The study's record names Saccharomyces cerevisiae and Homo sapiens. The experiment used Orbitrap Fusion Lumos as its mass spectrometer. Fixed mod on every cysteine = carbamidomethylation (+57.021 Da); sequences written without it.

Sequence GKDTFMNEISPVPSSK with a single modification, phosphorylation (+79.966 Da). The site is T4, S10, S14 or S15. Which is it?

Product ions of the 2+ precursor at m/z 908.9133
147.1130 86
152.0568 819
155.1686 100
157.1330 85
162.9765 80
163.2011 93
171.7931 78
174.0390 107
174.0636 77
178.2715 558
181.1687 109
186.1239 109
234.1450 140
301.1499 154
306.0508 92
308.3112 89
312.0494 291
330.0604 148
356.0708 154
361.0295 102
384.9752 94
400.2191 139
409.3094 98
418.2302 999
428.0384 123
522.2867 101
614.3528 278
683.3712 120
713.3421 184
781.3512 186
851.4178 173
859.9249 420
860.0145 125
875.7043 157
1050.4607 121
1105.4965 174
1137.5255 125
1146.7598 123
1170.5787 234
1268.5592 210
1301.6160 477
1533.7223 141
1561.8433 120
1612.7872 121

For y4 at 418.2302 and y6 at 614.3528, S10 gives a match and placement on S14 gives none. Compatible with y2 at 234.1450, y4 at 418.2302 and y6 at 614.3528: S10. Not compatible: S15. The ions y7 at 781.3512, y10 at 1137.5255 and y11 at 1268.5592 fit S10 and not T4. S10 carries the modification: GKDTFMNEIS[+79.9663]PVPSSK.

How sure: near certain, 99%
Fragment ions: 147.1130 [y1] | 234.1450 [y2] | 418.2302 [y4] | 614.3528 [y6] | 781.3512 [y7] | 1137.5255 [y10] | 1268.5592 [y11] | 186.1239 [b2] | 301.1499 [b3] | 400.2191 [y4-H2O] | 683.3712 [y7-H3PO4] | 1170.5787 [y11-H3PO4] | 1533.7223 [y14-H3PO4] | 1105.4965 [b10-H3PO4] | 1301.6160 [b12-H3PO4] | 859.9249 [precursor-H3PO4(2+)]